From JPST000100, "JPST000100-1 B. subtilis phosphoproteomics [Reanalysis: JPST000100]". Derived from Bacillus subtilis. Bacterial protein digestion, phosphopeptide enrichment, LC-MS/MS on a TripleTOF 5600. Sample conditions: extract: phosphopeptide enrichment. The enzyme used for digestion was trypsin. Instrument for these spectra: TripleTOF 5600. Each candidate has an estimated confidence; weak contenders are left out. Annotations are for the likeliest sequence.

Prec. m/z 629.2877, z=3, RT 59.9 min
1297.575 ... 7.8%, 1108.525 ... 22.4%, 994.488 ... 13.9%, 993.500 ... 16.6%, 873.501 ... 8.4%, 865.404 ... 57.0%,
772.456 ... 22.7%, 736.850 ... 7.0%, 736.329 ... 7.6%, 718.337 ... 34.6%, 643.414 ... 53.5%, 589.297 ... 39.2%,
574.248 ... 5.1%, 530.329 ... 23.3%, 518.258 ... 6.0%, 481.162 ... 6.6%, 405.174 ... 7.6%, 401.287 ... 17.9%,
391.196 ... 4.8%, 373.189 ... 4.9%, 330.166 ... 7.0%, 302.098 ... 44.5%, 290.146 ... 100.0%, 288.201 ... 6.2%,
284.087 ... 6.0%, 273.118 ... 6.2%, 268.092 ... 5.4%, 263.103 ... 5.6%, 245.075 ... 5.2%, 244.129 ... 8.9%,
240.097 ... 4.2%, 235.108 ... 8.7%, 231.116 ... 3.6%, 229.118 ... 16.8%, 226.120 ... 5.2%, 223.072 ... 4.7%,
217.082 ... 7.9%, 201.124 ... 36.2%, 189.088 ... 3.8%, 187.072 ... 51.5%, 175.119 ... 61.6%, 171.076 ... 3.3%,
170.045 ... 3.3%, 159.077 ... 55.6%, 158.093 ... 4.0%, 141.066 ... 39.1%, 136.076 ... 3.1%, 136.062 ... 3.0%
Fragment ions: y2 290.146 | y1 175.119 | y7 865.404 | a2 159.077 | b2 187.072 | b3 302.098 | y5 589.297 | internal DL-CO 201.124 | y6 718.337 | y9 1108.525 | internal DL 229.118 | y8 993.500 | internal DK 244.129 | internal DF-CO 235.108 | internal TD 217.082 | y3 405.174 | internal DLT 330.166 | y2-NH3 273.118 | y4 518.258 | b3-H2O 284.087 | internal DF 263.103 | internal ED 245.075 | internal FDK 391.196 | y1-NH3 158.093 | internal TD-CO 189.088
Possible identities: {"GEDLTDFDKFEALDDR": "99%"}
PTMs: none | Chemical formula: C81H120N20O32 | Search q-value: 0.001 | Species: Bacillus subtilis | Residues the ladder does not order: G1-E2, L4-F7